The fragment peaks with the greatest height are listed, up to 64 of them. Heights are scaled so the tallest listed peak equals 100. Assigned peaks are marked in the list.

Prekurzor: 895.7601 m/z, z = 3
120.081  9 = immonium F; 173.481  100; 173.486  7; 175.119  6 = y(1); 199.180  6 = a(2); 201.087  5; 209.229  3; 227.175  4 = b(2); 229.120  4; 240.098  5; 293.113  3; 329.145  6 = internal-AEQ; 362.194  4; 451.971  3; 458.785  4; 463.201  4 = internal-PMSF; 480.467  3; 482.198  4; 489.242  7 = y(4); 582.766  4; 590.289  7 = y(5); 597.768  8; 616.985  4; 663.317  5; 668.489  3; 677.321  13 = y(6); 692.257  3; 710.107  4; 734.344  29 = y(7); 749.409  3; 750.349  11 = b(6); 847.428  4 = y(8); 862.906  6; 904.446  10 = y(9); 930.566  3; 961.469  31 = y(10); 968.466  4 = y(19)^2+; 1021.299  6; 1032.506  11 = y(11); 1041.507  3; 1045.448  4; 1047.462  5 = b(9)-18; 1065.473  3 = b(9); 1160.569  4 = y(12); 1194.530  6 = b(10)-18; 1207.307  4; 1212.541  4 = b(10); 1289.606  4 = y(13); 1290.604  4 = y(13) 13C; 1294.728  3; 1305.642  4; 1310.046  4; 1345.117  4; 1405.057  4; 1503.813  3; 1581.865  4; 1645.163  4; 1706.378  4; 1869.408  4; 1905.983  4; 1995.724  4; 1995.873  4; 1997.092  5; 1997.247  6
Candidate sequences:
1. LLYEC[+57.0215]APMSFIAEQAGGLGSTGQER (confidence 0.99)
Theoretical neutral mass: 2684.2574 Da; Explained intensity: 41%; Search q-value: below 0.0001; Order not fixed by the main ion series: Y3-A6, P7-S9, I11-A12, G22-E24

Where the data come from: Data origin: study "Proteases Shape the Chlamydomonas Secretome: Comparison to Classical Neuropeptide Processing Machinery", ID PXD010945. Sample: Chlamydomonas reinhardtii. The sample: material: soluble secretome of mating gametes; extract: SDS-PAGE gel slice, tryptic digest. Enzymatic digestion was performed using trypsin. Spectra were recorded on Orbitrap Fusion using HCD fragmentation.